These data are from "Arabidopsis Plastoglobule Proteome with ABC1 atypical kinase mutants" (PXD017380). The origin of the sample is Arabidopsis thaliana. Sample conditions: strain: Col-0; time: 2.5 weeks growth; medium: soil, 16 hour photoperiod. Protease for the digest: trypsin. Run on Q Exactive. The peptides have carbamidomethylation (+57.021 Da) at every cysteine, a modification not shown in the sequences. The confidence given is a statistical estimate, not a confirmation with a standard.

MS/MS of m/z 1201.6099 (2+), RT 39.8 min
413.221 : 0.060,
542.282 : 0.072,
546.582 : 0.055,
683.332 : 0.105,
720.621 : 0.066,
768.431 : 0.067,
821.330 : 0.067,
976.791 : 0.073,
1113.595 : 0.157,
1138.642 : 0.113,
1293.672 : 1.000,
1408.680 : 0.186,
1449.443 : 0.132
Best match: QLNAPLEEVDPEIADIIEHEK
Estimated probability: 60%
Measured neutral mass: 2401.205 Da
Explained peaks: y3 413.221, y6 768.431, y11 1293.672, y12 1408.680